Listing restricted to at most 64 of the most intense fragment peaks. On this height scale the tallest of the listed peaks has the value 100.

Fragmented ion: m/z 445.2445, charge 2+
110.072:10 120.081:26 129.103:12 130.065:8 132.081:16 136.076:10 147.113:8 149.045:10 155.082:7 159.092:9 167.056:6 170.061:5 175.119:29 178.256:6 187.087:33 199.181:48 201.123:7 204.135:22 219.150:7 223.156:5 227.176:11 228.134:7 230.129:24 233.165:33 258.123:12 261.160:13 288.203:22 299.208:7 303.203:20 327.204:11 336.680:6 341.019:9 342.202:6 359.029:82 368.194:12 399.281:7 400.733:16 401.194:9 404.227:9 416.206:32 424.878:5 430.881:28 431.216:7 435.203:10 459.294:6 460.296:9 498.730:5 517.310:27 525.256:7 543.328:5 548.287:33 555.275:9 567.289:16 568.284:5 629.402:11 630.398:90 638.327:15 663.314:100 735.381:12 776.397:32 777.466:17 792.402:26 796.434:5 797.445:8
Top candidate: LLDLMER
Confidence: 0.99
Molecular formula: C38H68N10O12S
Calculated mass: 888.4739 Da
Error: +0.6 ppm
Explained intensity: 24%
Bonds covered: 5 of 6
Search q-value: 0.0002
Source protein: DNA-directed DNA polymerase (Moth_0027, Q2RMH2)
Position in protein: 329-335
Stretches of unproven order: M5-E6
Ions assigned: 175.12 -> y1 | 199.18 -> a2 | 227.18 -> b2 | 342.20 -> b3 | 435.20 -> y3 | 548.29 -> y4 | 663.31 -> y5 | 776.40 -> y6

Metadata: Sample species: Moorella thermoacetica ATCC 39073. Proteins extracted with 1% SDS and 8 M urea, sonicated, trypsin digested, C18 spin column cleanup; EASY-nano-LC 1200 coupled to Orbitrap Fusion Lumos, DDA, label-free. Experimental condition: strain: ATCC 39073. Enzyme used for proteolysis: trypsin. Fragmentation by HCD; spectra measured on Orbitrap Fusion Lumos.